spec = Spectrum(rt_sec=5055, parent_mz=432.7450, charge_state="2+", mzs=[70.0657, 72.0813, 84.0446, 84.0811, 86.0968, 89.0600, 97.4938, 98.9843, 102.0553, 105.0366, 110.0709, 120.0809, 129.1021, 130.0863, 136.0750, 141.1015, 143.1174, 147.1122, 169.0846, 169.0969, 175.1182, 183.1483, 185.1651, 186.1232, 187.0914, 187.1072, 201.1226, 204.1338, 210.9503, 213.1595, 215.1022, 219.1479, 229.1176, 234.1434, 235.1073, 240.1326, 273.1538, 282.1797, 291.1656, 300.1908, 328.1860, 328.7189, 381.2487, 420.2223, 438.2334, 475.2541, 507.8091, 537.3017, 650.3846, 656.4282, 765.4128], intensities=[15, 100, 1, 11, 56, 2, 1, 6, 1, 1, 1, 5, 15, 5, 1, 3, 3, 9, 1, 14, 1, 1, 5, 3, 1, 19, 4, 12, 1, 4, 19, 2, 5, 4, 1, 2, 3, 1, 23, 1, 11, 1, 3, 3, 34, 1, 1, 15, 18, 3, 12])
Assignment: VDLVFSGK - very strong, 99%
Calculated monoisotopic mass: 863.4753 Da; Share of listed intensity explained: 84%; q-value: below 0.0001; From protein: G protein-regulated inducer of neurite outgrowth 1 (GPRIN1, H9FPJ5); Neutral mass: 863.475 Da
Peak annotations: y1+ 147.1122, y2+ 204.1338, y3+ 291.1656, y4+ 438.2334, y5+ 537.3017, y6+ 650.3846, y7+ 765.4128, b2+ 215.1022, b3+ 328.1860, y1-H2O+ 129.1021, y1-NH3+ 130.0863, y2-H2O+ 186.1232, y3-H2O+ 273.1538, y4-H2O+ 420.2223, a2+ 187.1072, a3+ 300.1908, int LV-CO 185.1651, int DL-CO 201.1226, int LV 213.1595, int DL 229.1176, int FS 235.1073, int DLVF 475.2541, immonium V 72.0813, immonium K-NH3 84.0811, immonium L/I 86.0968, immonium F 120.0809

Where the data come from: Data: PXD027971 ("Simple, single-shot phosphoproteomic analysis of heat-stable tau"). Organisms in this study: Macaca mulatta and Rattus norvegicus. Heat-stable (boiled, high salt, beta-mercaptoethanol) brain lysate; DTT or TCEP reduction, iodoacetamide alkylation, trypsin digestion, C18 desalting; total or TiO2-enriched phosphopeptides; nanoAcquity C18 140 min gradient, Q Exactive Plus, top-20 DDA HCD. Sample conditions: material: dorsolateral prefrontal cortex; time: 19.5 years of age; age group: aged, low tau phosphorylation; extract: heat-stable fraction, total lysate (unenriched). Cleavage enzyme: trypsin.